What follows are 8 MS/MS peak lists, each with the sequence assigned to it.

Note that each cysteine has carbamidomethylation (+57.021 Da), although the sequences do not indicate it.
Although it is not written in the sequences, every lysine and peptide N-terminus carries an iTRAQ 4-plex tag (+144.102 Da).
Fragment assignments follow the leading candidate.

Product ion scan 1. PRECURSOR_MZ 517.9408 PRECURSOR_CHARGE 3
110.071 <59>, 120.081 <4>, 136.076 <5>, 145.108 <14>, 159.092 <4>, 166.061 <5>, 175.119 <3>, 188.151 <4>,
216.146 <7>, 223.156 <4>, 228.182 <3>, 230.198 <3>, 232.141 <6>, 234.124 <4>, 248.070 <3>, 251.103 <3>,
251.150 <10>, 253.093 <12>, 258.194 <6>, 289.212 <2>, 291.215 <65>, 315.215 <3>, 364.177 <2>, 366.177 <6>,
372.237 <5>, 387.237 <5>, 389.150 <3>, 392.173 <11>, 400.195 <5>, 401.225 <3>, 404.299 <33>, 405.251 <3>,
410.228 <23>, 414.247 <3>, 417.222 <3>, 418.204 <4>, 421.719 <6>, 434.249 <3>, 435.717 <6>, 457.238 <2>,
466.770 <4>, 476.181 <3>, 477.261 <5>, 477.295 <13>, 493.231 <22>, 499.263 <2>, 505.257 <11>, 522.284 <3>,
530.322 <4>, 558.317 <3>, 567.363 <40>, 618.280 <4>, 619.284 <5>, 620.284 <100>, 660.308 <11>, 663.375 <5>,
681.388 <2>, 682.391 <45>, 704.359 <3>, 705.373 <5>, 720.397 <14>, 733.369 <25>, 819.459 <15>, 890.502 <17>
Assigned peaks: 291.215 = y1 | 404.299 = y2 | 567.363 = y3 | 682.391 = y4 | 410.228 = y5²⁺ | 466.770 = y6²⁺ | 232.141 = b1 | 392.173 = b2 | 505.257 = b3 | 620.284 = b4 | 733.369 = b5 | 435.717 = b6²⁺ | 493.231 = b7²⁺ | 401.225 = y5-H2O²⁺ | 364.177 = a2 | 477.261 = a3 | 705.373 = a5 | 223.156 = int. LH-CO | 251.150 = int. LH | 253.093 = int. HD | 366.177 = int. DLH | 389.150 = int. CLD | 110.071 = H immonium | 136.076 = Y immonium | 145.108 = intact tag
Peptide matches:
- SCLDLHDYLK, 99%
Protein's organism: Mus musculus

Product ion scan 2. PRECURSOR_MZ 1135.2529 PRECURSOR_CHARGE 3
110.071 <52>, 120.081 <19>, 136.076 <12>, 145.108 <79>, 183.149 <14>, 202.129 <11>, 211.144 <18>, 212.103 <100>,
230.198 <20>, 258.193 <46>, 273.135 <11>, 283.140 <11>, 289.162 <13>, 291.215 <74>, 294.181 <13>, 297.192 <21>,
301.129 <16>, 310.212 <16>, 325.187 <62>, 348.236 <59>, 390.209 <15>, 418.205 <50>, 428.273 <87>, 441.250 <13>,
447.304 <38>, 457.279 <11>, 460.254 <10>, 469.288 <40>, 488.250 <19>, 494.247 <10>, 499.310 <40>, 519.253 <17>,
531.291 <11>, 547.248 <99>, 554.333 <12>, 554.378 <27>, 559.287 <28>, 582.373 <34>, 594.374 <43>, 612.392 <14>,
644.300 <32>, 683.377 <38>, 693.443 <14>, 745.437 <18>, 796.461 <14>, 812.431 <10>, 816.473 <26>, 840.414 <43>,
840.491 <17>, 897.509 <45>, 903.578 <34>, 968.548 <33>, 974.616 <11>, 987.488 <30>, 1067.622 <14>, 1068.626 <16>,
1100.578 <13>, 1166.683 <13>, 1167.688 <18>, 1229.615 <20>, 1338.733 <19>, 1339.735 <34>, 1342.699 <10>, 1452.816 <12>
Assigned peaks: 291.215 = y1 | 348.236 = y2 | 447.304 = y3 | 594.374 = y4 | 693.443 = y5 | 903.578 = y7 | 974.616 = y8 | 202.129 = b1 | 289.162 = b2 | 418.205 = b3 | 547.248 = b4 | 644.300 = b5 | 840.414 = b7 | 987.488 = b8 | 1100.578 = b9 | 1229.615 = b10 | 1342.699 = b11 | 390.209 = a3 | 519.253 = a4 | 812.431 = a7 | 283.140 = int. PNA | 294.181 = int. PPV | 310.212 = int. PLV | 441.250 = int. PPVF | 457.279 = int. PVFL | 554.333 = int. PPVFL | 683.377 = int. PPVFLE | 110.071 = H immonium | 120.081 = F immonium | 136.076 = Y immonium | 145.108 = intact tag
Peptide matches:
- GSEEPPVFLEIHYMGSPNATEAPLVFVGK, 99%
Protein's organism: Mus musculus

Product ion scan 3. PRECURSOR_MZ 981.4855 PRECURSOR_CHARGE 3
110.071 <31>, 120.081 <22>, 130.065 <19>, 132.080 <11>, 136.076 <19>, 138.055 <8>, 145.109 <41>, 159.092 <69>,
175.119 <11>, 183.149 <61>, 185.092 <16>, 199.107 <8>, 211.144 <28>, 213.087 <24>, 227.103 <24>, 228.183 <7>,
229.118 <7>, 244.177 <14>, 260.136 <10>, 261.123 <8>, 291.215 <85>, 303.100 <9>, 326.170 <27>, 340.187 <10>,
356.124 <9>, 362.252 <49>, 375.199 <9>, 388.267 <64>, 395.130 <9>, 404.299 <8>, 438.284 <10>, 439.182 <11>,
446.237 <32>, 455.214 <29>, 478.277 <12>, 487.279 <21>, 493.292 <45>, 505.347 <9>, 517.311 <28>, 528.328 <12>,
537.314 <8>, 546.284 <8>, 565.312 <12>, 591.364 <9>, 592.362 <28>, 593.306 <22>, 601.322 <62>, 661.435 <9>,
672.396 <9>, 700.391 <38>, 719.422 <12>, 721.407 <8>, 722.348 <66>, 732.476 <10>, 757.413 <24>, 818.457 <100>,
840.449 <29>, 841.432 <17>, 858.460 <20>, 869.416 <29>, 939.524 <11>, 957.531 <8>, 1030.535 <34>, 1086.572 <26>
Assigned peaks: 291.215 = y1 | 362.252 = y2 | 493.292 = y3 | 592.362 = y4 | 721.407 = y5 | 818.457 = y6 | 1030.535 = y8 | 244.177 = b1 | 487.279 = b3 | 601.322 = b4 | 700.391 = b5 | 757.413 = b6 | 858.460 = b7 | 957.531 = b8 | 1086.572 = b9 | 840.449 = b7-H2O | 841.432 = b7-NH3 | 939.524 = b8-H2O | 672.396 = a5 | 183.149 = int. PI-CO | 185.092 = int. DP-CO | 199.107 = int. PE-CO | 211.144 = int. PI | 213.087 = int. DP | 227.103 = int. PE | 229.118 = int. VE | 326.170 = int. DPI | 340.187 = int. PIE | 439.182 = int. PDPE | 455.214 = int. DPIE | 159.092 = W immonium | 145.109 = intact tag
Peptide matches:
- VWGNVGTVEWADPIEDPDPEVMAK, 99%
Protein's organism: Mus musculus

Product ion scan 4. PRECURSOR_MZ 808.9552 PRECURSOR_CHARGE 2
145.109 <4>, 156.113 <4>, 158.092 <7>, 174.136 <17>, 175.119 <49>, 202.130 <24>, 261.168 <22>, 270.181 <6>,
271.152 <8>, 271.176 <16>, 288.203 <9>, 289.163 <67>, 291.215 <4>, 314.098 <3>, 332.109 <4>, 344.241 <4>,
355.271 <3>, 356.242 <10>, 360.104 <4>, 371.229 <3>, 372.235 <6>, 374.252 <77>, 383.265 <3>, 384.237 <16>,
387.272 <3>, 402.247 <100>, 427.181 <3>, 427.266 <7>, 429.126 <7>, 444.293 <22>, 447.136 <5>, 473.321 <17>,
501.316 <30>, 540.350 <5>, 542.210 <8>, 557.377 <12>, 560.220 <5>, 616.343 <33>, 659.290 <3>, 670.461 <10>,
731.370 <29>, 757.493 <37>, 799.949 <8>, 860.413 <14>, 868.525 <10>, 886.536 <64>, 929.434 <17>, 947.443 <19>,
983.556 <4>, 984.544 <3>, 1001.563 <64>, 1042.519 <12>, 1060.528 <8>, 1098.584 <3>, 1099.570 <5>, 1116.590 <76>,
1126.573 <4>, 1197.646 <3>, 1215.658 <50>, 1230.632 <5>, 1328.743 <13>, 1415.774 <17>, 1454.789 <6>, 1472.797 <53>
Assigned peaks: 175.119 = y1 | 288.203 = y2 | 387.272 = y3 | 444.293 = y4 | 557.377 = y5 | 670.461 = y6 | 757.493 = y7 | 886.536 = y8 | 1001.563 = y9 | 1116.590 = y10 | 1215.658 = y11 | 1328.743 = y12 | 1415.774 = y13 | 202.130 = b1 | 289.163 = b2 | 402.247 = b3 | 501.316 = b4 | 616.343 = b5 | 731.370 = b6 | 860.413 = b7 | 947.443 = b8 | 1060.528 = b9 | 1230.632 = b11 | 158.092 = y1-NH3 | 271.176 = y2-NH3 | 427.266 = y4-NH3 | 540.350 = y5-NH3 | 868.525 = y8-H2O | 983.556 = y9-H2O | 984.544 = y9-NH3 | 1098.584 = y10-H2O | 1099.570 = y10-NH3 | 1197.646 = y11-H2O | 271.152 = b2-H2O | 384.237 = b3-H2O | 929.434 = b8-H2O | 1042.519 = b9-H2O | 174.136 = a1 | 261.168 = a2 | 374.252 = a3 | 473.321 = a4 | 799.949 = precursor-H2O²⁺ | 270.181 = int. IGV | 314.098 = int. DES-H2O | 332.109 = int. DES | 360.104 = int. DDE | 371.229 = int. SLIG | 383.265 = int. LIGV | 447.136 = int. DDES | 145.109 = intact tag
Peptide matches:
- GSLVDDESLIGVLR, 99%
Protein's organism: Mus musculus

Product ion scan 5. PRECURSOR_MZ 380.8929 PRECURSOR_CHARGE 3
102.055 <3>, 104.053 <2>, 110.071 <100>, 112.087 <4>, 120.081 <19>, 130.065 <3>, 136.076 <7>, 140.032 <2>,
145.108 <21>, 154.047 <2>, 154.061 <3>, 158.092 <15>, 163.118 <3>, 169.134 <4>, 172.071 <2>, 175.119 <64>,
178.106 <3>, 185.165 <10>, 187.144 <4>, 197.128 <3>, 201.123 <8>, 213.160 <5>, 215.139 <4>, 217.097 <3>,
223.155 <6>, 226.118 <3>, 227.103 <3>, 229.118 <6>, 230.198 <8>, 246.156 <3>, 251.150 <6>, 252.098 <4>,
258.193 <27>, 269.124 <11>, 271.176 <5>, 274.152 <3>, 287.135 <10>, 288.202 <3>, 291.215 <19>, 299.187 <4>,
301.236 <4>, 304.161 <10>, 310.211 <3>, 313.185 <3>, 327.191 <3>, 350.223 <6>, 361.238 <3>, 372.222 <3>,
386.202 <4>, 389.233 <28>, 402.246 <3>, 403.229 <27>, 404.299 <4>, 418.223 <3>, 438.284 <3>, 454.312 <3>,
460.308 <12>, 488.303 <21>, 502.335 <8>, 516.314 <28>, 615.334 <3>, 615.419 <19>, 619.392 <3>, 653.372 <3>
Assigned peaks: 175.119 = y1 | 304.161 = y2 | 403.229 = y3 | 516.314 = y4 | 653.372 = y5 | 327.191 = y5²⁺ | 258.193 = b1 | 389.233 = b2 | 488.303 = b3 | 313.185 = b4²⁺ | 158.092 = y1-NH3 | 287.135 = y2-NH3 | 386.202 = y3-NH3 | 230.198 = a1 | 361.238 = a2 | 460.308 = a3 | 185.165 = int. LV-CO | 201.123 = int. VE-CO | 213.160 = int. LV | 223.155 = int. HL-CO | 229.118 = int. VE | 251.150 = int. HL | 102.055 = E immonium | 104.053 = M immonium | 110.071 = H immonium | 112.087 = R-NH3 immonium | 145.108 = intact tag
Peptide matches:
- LMVHLVER, 99%
Protein's organism: Mus musculus

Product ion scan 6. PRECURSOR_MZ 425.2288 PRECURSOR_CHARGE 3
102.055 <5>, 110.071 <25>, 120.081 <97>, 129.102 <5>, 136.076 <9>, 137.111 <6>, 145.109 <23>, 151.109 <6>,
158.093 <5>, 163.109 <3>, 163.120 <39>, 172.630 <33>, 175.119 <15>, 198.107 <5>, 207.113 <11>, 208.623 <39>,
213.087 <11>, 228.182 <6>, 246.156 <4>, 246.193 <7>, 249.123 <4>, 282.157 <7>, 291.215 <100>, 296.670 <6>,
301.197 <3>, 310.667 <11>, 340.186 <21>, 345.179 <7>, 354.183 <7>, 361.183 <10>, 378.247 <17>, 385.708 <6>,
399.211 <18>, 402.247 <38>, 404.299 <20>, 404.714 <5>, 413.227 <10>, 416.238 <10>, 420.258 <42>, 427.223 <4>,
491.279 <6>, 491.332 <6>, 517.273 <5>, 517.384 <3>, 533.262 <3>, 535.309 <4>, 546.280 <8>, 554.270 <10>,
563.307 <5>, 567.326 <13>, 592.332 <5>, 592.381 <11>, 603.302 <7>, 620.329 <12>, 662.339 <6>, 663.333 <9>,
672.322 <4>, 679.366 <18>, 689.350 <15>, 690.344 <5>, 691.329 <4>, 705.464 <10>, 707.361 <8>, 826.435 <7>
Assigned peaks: 291.215 = y1 | 420.258 = y2 | 567.326 = y3 | 151.109 = b1²⁺ | 416.238 = b2 | 208.623 = b2²⁺ | 563.307 = b3 | 282.157 = b3²⁺ | 620.329 = b4 | 310.667 = b4²⁺ | 707.361 = b5 | 354.183 = b5²⁺ | 402.247 = y2-H2O | 399.211 = b2-NH3 | 546.280 = b3-NH3 | 603.302 = b4-NH3 | 689.350 = b5-H2O | 345.179 = b5-H2O²⁺ | 535.309 = a3 | 592.332 = a4 | 679.366 = a5 | 102.055 = E immonium | 120.081 = F immonium | 145.109 = intact tag
Peptide matches:
- RDFGSFEK, 99%
Protein's organism: Mus musculus

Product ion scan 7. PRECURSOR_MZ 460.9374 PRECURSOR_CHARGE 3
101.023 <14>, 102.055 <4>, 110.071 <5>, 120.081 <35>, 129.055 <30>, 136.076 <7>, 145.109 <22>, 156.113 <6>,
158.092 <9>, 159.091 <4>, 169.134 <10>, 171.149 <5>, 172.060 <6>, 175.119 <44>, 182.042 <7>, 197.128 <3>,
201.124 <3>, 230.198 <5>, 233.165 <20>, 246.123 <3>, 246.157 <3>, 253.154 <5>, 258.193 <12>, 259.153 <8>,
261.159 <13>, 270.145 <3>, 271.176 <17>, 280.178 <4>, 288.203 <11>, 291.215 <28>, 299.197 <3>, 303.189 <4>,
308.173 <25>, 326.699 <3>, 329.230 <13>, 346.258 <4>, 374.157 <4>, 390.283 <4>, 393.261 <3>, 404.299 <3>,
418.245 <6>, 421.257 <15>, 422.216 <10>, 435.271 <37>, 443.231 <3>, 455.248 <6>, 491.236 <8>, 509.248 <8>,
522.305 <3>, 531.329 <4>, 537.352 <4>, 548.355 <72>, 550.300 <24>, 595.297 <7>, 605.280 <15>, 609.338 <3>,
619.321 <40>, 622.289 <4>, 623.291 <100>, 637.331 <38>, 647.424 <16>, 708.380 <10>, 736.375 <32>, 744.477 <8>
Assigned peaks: 175.119 = y1 | 288.203 = y2 | 435.271 = y3 | 548.355 = y4 | 647.424 = y5 | 744.477 = y6 | 308.173 = b1 | 421.257 = b2 | 550.300 = b3 | 637.331 = b4 | 158.092 = y1-NH3 | 271.176 = y2-NH3 | 418.245 = y3-NH3 | 531.329 = y4-NH3 | 619.321 = b4-H2O | 280.178 = a1 | 393.261 = a2 | 522.305 = a3 | 609.338 = a4 | 169.134 = int. PV-CO | 197.128 = int. PV | 233.165 = int. LF-CO | 261.159 = int. LF | 102.055 = E immonium | 120.081 = F immonium | 136.076 = Y immonium | 145.109 = intact tag
Peptide matches:
- YIESPVLFLR, 99%
Protein's organism: Mus musculus

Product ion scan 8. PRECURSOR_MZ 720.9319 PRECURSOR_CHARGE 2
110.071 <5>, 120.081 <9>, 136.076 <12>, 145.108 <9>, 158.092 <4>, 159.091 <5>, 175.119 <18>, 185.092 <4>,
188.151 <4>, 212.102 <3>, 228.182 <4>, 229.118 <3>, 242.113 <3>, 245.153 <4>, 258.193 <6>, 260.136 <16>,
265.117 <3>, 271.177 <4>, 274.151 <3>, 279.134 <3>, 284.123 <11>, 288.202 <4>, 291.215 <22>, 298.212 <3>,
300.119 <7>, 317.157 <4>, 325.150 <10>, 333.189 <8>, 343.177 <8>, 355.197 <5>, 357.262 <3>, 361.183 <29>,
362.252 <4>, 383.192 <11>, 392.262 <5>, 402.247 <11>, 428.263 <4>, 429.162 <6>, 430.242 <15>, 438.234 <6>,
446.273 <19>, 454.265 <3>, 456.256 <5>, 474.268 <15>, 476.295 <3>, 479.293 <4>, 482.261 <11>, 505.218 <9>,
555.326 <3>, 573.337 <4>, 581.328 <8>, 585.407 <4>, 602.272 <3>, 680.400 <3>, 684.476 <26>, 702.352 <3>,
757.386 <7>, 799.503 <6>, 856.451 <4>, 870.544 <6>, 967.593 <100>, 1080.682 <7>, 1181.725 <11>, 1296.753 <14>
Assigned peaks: 175.119 = y1 | 288.202 = y2 | 585.407 = y5 | 684.476 = y6 | 799.503 = y7 | 870.544 = y8 | 967.593 = y9 | 1080.682 = y10 | 1181.725 = y11 | 260.136 = b1 | 361.183 = b2 | 474.268 = b3 | 757.386 = b6 | 856.451 = b7 | 158.092 = y1-NH3 | 271.177 = y2-NH3 | 343.177 = b2-H2O | 456.256 = b3-H2O | 333.189 = a2 | 446.273 = a3 | 284.123 = int. PAD | 298.212 = int. VVV | 383.192 = int. PADV | 482.261 = int. PADVV | 581.328 = int. PADVVV | 145.108 = intact tag
Peptide matches:
- DTLPADVVVVLR, 99%
Protein's organism: Mus musculus

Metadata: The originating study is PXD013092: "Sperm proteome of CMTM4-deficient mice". Taxon: Mus musculus. Digestion enzyme: trypsin. Acquired on Q Exactive.